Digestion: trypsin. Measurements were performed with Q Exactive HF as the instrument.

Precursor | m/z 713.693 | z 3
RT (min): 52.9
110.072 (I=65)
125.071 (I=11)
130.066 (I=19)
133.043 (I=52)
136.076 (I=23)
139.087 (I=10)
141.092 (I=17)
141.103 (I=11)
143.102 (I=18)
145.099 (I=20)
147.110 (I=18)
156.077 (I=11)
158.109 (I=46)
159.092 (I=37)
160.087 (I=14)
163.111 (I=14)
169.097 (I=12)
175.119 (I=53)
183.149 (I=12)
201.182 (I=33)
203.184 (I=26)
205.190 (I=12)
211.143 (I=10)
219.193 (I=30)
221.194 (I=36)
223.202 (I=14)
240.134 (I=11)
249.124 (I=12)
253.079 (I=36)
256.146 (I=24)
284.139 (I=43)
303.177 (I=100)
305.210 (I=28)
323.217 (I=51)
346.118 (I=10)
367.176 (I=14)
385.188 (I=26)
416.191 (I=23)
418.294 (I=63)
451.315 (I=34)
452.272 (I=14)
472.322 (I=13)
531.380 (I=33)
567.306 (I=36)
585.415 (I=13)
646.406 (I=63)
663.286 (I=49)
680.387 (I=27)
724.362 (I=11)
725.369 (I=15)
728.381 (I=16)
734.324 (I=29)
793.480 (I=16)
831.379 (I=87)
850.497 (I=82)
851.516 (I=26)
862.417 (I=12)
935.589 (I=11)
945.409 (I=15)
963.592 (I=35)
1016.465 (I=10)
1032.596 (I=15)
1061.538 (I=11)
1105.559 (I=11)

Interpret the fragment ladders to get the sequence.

Precursor record: m/z 713.693 | charge 3+ | neutral mass 2138.057 Da.

y series from the C-terminal end, starting value H2O + H+ (19.018):
y1 175.119: +156.101 = R
y2 303.177: +128.058 = Q
y 663.286: +360.109 = a stretch that the mass alone does not identify
y 734.324: +71.038 = A
y 831.379: +97.055 = P
y 945.409: +114.030 = N
y 1016.465: +71.056 = A
Last y -> MH+ (whole peptide): 1122.60 = a stretch that the mass alone does not identify

Series: b; read from: N-terminus; start: a proton (1.007):
b1 418.294: +417.287 = L/I with the terminal +304.21
b2 531.380: +113.086 = L/I
b3 646.406: +115.026 = D
b4 793.480: +147.074 = F
b5 850.497: +57.017 = G
b6 963.592: +113.095 = L/I

Across the two ladders, b 963.592 to the complement of y 1016.465: 160.01 = C(+57.02)

Sequence with mass gaps: [iTRAQ8plex]-LLDFGLC[Carbamidomethyl]ANPA[360.109]QR. Mass does not tell L from I, so L stands for either.

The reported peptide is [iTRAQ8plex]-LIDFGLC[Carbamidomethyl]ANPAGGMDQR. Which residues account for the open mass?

360.109 = GGMD (calculated 360.110)
Peptide mass: 2138.056 Da (calculated).

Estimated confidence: secure
Assigned peaks:
ion	m/z
Imm-C(cam)	133.043
y1	175.119
y2	303.177
internal C[Carbamidomethyl]AN	346.118
y8²⁺	416.191
b1	418.294
b2	531.380
b3	646.406
y6	663.286
y7	734.324
b4	793.480
y8	831.379
b5	850.497
a6	935.589
y9	945.409
b6	963.592
y10	1016.465